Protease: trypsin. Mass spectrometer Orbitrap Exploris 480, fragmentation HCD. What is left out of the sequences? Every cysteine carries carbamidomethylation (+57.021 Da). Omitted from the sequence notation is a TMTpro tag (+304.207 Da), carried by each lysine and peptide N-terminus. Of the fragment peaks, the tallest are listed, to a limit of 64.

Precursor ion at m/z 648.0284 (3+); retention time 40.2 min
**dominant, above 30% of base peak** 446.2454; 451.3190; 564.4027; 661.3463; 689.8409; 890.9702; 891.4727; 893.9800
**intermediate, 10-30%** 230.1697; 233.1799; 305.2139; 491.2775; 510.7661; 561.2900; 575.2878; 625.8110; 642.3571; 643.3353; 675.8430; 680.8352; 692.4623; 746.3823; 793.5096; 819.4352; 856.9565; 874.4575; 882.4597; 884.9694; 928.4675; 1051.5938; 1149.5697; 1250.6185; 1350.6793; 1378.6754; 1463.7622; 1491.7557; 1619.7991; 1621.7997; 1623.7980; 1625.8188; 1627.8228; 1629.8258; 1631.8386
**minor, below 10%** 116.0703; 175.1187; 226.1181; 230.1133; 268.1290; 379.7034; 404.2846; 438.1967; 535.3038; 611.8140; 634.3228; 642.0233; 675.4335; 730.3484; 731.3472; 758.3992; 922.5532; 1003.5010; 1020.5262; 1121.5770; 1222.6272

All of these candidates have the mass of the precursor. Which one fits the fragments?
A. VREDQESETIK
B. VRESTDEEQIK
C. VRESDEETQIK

C; VRESDEETQIK. In terms of matched b and y ions, the counts are 7 for A, 12 for B and 18 for C.

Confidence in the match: secure
Assignments:
230.1133: int. TQ
305.2139: intact tag
404.2846: b1
446.2454: b5++
451.3190: y1
510.7661: b6++
564.4027: y2
575.2878: b7++
625.8110: b8++
642.0233: p-H2O+++
642.3571: p-NH3+++
675.4335: y3-NH3
680.8352: b9-H2O++
689.8409: b9++
692.4623: y3
746.3823: b10++
793.5096: y4
874.4575: b5-NH3
922.5532: y5
1003.5010: b6-NH3
1020.5262: b6
1051.5938: y6
1121.5770: a7
1149.5697: b7
1222.6272: a8
1250.6185: b8
1350.6793: a9
1378.6754: b9
1463.7622: a10
1491.7557: b10